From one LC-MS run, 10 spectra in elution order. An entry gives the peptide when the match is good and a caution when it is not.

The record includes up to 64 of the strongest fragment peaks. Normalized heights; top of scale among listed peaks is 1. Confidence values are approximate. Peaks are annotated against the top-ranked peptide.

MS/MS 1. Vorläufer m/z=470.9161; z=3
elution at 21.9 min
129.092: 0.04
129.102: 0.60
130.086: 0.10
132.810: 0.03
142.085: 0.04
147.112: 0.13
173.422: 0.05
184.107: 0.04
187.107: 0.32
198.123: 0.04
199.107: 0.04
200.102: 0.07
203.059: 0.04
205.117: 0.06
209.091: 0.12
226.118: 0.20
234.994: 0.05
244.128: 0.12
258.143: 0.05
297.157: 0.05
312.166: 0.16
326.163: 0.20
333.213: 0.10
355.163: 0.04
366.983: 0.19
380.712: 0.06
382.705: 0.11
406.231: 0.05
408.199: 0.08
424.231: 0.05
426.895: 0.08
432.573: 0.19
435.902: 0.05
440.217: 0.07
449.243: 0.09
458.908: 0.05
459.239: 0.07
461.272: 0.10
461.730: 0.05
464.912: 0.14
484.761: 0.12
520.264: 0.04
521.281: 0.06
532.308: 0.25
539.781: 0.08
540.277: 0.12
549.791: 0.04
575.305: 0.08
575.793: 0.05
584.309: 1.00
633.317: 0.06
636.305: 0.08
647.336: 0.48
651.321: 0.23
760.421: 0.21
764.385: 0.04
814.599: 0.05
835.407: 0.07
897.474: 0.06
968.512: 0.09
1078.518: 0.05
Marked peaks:
mz,ion
147.112,y1 +K
333.213,y2 +K[Carboxymethyl]
461.272,y4 +GA
532.308,y5 +A
647.336,y6 +D
760.421,y7 +I
380.712,y7^2
897.474,y8 +H
449.243,y8^2
968.512,y9 +A
484.761,y9^2
584.309,y11^2 +AQ
432.573,y12^3 +K
244.128,b2 +DK
651.321,b6
326.163,b6^2
382.705,b7^2 +I
440.217,b8^2 +D
1078.518,b11 +AGA
129.102,y1-18
130.086,y1-17
258.143,y5-17^2
539.781,y10-18^2
540.277,y10-17^2
575.305,y11-18^2
575.793,y11-17^2
226.118,b2-18
297.157,b3-18
633.317,b6-18
464.912,prec-18^3
200.102,internal-AQ
408.199,internal-AQAH
Putative peptide: DKAQAHIDAGAK[Carboxymethyl]K
How sure: 75%
Next best: anything else (25%)

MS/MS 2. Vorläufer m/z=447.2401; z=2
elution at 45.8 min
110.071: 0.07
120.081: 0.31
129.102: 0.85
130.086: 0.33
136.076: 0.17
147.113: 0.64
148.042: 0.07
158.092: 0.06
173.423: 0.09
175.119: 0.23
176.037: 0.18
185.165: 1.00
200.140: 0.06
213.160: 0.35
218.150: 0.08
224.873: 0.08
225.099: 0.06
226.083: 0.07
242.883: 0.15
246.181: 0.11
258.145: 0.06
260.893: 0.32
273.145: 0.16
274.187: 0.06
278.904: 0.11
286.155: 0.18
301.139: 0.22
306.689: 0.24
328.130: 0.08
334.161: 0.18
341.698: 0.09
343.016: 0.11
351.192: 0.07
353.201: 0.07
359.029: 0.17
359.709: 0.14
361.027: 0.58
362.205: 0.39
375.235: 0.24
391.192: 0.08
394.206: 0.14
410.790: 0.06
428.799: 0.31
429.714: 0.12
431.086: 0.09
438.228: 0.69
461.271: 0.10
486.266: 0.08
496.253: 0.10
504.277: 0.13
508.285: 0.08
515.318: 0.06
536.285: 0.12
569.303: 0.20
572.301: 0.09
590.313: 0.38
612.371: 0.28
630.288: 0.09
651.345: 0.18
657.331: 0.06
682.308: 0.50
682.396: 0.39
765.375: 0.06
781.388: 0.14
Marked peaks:
mz,ion
147.113,y1 +K
246.181,y2 +V
461.271,y4 +NT
590.313,y5 +E
359.709,y6^2 +K
129.102,y1-18
130.086,y1-17
572.301,y5-18
351.192,y6-17^2
286.155,b2-18
630.288,b5-18
120.081,Imm-F
Putative peptide: [Formyl]-FKENTVK
How sure: 90%
Mass error: +0.2 ppm | Intensity explained: 25% | Cleavages seen: 5 of 6

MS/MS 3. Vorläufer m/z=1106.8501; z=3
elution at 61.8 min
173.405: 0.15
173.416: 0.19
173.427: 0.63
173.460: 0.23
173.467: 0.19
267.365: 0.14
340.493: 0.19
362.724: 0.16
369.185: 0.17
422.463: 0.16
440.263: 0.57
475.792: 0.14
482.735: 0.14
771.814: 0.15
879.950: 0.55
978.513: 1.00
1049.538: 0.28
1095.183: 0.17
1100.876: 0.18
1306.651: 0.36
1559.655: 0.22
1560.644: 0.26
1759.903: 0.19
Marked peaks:
mz,ion
440.263,y4
978.513,y9
1306.651,y12 +QEA
879.950,y18^2
1559.655,b15
771.814,b15-17^2
Putative peptide: QC[+58.0055]GRADGQSVGQANEPGAGAVQEAPQANQPPAR at M+1
How sure: 60%
Next best: anything else (40%)

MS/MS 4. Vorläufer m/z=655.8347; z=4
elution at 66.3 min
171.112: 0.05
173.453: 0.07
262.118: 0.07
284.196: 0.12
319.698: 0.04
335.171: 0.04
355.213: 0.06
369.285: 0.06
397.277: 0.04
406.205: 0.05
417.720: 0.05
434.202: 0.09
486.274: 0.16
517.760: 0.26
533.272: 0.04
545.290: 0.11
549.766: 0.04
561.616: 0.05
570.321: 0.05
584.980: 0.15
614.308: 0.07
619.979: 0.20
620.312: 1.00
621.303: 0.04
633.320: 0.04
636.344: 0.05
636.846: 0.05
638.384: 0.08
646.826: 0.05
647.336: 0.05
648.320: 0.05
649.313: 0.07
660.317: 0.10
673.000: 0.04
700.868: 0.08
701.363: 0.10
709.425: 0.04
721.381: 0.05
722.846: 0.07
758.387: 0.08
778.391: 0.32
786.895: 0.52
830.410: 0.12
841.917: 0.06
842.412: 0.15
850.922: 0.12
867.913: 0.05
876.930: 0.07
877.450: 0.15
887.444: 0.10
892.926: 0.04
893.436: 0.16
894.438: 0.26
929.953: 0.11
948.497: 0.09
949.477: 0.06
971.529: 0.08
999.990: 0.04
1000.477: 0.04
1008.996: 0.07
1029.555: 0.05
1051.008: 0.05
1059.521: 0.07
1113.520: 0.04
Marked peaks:
mz,ion
721.381,y5
517.760,y8^2 +QAN
171.112,b2 +IG
284.196,b3 +I
397.277,b4 +I
638.384,b7-18
709.425,b8-18
369.285,a4
Putative peptide: IGIITGTASQGDEEITQANKM[Oxidation]K[Acetyl]EK
How sure: 20%
Next best: IGIITGTASQGDEEITQANK[Acetyl]M[Oxidation]KEK (15%); IGIITGTASQGDEEITQANKM[Oxidation]KEK[Acetyl] (5%); anything else (60%)

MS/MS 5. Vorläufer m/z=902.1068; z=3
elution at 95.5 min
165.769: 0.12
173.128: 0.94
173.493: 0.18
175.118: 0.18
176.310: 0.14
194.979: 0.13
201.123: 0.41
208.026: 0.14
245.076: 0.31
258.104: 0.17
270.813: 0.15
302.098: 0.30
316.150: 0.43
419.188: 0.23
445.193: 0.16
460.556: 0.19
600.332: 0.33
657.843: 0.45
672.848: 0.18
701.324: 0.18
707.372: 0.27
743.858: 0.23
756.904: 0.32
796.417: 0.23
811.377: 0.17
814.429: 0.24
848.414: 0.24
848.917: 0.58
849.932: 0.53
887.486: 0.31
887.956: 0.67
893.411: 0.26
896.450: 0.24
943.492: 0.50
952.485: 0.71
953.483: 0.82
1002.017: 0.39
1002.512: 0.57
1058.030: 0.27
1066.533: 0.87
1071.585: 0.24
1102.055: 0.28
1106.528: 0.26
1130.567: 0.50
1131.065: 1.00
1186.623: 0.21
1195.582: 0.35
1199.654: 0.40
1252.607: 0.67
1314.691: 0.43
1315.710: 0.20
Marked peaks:
mz,ion
175.118,y1 +R
943.492,y9
1071.585,y10 +K
1199.654,y12 +GA
600.332,y12^2
1314.691,y13 +N[Deamidated]
657.843,y13^2
707.372,y14^2 +V
756.904,y15^2 +V
814.429,y16^2 +D
887.956,y17^2 +F
952.485,y18^2 +E
1002.017,y19^2 +V
1066.533,y20^2 +E
1102.055,y21^2 +A
1130.567,y22^2 +G
1252.607,y24^2 +DE
201.123,b2 +SL
316.150,b3 +D
445.193,b4 +E
1058.030,y20-17^2
173.128,a2
245.076,internal-DE
302.098,internal-DEG
1002.512,y19^2 isotope
1131.065,y22^2 isotope
Putative peptide: SLDEGAEVEFDVVN[Deamidated]GAKGPQATNVTR
How sure: 99%
Mass error: -0.1 ppm | Intensity explained: 65% | Cleavages seen: 16 of 25

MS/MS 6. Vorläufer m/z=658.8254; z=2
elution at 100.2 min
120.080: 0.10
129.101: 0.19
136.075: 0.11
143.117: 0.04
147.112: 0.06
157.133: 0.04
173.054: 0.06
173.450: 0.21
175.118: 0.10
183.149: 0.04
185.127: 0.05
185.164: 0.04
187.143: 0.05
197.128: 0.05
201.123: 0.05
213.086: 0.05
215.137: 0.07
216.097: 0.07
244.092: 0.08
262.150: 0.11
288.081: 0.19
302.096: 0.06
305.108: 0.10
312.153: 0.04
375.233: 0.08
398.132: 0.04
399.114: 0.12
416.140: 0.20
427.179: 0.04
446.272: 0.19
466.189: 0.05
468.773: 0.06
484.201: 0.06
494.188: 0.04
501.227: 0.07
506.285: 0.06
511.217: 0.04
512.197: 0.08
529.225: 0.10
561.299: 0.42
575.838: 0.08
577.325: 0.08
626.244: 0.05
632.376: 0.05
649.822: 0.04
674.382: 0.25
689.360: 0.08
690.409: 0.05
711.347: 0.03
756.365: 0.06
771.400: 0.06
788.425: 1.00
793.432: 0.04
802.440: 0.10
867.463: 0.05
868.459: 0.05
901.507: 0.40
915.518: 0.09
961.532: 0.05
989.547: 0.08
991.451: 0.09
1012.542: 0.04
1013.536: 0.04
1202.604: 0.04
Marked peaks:
mz,ion
175.118,y1 +R
262.150,y2 +S
375.233,y3 +L
446.272,y4 +A
561.299,y5 +D
674.382,y6 +I
788.425,y7 +N
901.507,y8 +I
173.054,b2 +N[Deamidated]G
288.081,b3 +D
416.140,b4 +Q
529.225,b5 +I
771.400,y7-17
1012.542,y9-17
506.285,y9-18^2
398.132,b4-18
399.114,b4-17
511.217,b5-18
512.197,b5-17
626.244,b6-17
501.227,a5
649.822,prec-18^2
157.133,internal-AL-28
185.127,internal-AL
201.123,internal-LS
216.097,internal-DQ-28
244.092,internal-DQ
Putative peptide: N[Deamidated]GDQINIDALSR
How sure: 95%
Mass error: -0.4 ppm | Intensity explained: 61% | Cleavages seen: 10 of 11

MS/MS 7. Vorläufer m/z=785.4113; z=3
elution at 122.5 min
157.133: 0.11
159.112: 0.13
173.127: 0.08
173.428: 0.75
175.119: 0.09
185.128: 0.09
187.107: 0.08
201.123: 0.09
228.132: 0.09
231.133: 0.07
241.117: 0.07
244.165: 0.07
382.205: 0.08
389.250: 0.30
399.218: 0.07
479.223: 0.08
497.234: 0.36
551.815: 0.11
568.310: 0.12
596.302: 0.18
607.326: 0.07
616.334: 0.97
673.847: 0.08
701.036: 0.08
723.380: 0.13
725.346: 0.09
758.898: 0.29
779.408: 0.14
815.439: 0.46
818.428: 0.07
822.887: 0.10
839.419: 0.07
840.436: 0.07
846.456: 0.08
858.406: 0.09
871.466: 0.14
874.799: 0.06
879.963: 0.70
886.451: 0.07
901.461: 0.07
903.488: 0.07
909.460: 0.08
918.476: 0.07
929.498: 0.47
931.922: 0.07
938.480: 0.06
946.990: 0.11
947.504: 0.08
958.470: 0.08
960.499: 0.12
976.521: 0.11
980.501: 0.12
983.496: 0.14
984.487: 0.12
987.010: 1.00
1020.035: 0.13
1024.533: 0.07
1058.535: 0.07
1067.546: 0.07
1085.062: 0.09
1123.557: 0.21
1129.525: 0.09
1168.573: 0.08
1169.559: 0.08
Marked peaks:
mz,ion
175.119,y1 +R
389.250,y3 +TL
551.815,y9^2
616.334,y10^2 +E
673.847,y11^2 +D
723.380,y12^2 +V
758.898,y13^2 +A
815.439,y14^2 +L
879.963,y15^2 +E
929.498,y16^2 +V
987.010,y17^2 +D
701.036,y18^3 +K
382.205,b4
497.234,b5 +D
596.302,b6 +V
725.346,b7 +E
909.460,b9 +LA
1123.557,b11 +VD
983.496,b18^2
607.326,y10-18^2
479.223,b5-18
568.310,a6
779.408,prec-18^3
157.133,internal-LA-28
173.127,internal-SL-28
185.128,internal-LA
201.123,internal-SL
Putative peptide: VN[Ammonia-loss]GKDVELAVDERESLLDTLR
How sure: 70%
Next best: anything else (30%)

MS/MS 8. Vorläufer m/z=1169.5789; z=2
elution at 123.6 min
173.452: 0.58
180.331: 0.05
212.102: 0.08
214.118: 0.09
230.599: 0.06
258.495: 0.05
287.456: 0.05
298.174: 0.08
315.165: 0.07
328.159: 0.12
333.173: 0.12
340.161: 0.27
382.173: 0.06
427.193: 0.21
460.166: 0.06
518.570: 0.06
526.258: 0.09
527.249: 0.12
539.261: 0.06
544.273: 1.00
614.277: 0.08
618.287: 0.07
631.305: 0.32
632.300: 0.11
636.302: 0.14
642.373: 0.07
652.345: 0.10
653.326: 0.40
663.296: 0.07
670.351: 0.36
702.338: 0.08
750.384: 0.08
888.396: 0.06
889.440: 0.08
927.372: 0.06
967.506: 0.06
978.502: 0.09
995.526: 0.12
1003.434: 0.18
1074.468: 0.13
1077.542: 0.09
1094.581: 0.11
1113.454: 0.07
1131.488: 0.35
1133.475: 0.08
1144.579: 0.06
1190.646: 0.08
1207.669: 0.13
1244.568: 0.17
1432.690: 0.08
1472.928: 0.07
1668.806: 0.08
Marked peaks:
mz,ion
333.173,y3 +QSV
544.273,y5 +PN
631.305,y6 +S
702.338,y7 +A
888.396,y9 +GE
1003.434,y10 +N[Deamidated]
1074.468,y11 +A
1131.488,y12 +G
1244.568,y13 +I
1668.806,y17
214.118,b2 +NV
328.159,b3 +N
670.351,b7
995.526,b10 +PDI
1094.581,b11 +V
1207.669,b12 +I
315.165,y3-18
526.258,y5-18
527.249,y5-17
614.277,y6-17
652.345,b7-18
653.326,b7-17
750.384,b8-17
1077.542,b11-17
1190.646,b12-17
212.102,internal-PN
340.161,internal-PNQ
427.193,internal-SPNQ
Putative peptide: NVNLTGAPDIVIGAN[Deamidated]GEASPNQSV
How sure: 98%
Mass error: -0.7 ppm | Intensity explained: 69% | Cleavages seen: 13 of 23

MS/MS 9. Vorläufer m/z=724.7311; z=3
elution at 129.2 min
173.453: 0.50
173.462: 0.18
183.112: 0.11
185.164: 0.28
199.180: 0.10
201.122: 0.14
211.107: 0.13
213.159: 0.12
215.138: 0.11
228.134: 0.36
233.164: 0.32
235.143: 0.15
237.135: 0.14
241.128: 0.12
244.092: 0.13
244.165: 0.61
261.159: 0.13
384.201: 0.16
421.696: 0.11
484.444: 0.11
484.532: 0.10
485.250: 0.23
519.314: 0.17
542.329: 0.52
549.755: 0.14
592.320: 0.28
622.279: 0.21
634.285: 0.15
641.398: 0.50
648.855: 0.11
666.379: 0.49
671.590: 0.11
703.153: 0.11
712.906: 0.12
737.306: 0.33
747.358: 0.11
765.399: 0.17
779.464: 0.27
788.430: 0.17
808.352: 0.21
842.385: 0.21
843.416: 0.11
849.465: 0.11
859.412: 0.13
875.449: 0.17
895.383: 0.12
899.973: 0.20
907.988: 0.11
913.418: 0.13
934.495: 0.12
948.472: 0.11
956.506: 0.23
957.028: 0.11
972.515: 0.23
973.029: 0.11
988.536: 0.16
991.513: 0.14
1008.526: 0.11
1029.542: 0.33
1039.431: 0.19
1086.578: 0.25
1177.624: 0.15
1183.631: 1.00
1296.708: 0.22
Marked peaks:
mz,ion
519.314,y5
666.379,y6 +F
779.464,y7 +L
1029.542,y9 +SY
1086.578,y10 +G
1183.631,y11 +P
592.320,y11^2
1296.708,y12 +L
648.855,y12^2
712.906,y13^2 +K
907.988,y16^2 +NYL
972.515,y17^2 +E
228.134,b2 +IN
634.285,b5 +ENY
747.358,b6 +L
875.449,b7 +K
988.536,b8 +L
201.122,y2-17
211.107,b2-17
Putative peptide: INENYLKLPGSYLFSTIAK at M+1
How sure: 99%
Intensity explained: 36% | Cleavages seen: 11 of 18

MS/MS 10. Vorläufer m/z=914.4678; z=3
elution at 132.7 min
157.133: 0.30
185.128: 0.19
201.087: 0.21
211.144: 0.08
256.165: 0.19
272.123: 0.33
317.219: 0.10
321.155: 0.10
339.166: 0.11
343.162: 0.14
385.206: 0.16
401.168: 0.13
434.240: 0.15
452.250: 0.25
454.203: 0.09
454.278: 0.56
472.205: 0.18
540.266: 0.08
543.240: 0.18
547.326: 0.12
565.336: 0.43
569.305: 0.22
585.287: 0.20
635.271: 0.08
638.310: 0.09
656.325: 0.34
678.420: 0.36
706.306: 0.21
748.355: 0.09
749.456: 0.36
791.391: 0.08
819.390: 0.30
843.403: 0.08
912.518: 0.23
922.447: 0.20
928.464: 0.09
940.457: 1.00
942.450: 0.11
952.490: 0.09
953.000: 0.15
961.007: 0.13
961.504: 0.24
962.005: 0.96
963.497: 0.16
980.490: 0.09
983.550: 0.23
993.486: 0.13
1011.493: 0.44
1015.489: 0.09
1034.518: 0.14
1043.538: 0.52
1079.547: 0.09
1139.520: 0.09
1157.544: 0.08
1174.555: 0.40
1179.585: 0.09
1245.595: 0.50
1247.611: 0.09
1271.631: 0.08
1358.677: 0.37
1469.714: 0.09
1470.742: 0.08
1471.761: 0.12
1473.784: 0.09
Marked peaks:
mz,ion
317.219,y3 +GIK
454.278,y4 +H
569.305,y5 +N[+0.9840]
843.403,y7 +C[+58.0055]I
940.457,y8 +P
1011.493,y9 +A
1174.555,y10 +Y
1245.595,y11 +A
1358.677,y12 +I
1471.761,y13 +I
962.005,y18^2
1043.538,y19^2 +Y
185.128,b2 +AI
256.165,b3 +A
385.206,b4 +E
585.287,b6 +AE
656.325,b7 +A
819.390,b8 +Y
1157.544,b12
953.000,y18-18^2
638.310,b7-18
157.133,a2
791.391,a8
201.087,internal-AE
272.123,internal-AEA
339.166,internal-PGPS
401.168,internal-AEAE
452.250,internal-PGPSL
565.336,internal-PGPSLI
Putative peptide: AIAEAEAYPGPSLIIAYAPC[+58.0055]IN[+0.9840]HGIK
How sure: 90%

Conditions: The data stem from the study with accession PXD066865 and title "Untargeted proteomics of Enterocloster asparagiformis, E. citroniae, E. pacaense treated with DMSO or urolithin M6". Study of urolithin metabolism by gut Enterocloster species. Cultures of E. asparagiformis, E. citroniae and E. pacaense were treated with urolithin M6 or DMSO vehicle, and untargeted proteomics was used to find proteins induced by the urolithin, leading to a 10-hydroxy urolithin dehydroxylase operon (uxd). Sample details: material: cell lysate; treatment: vehicle (DMSO); time: 4 h. Digestion was done with trypsin. The mass spectrometer was Orbitrap Fusion.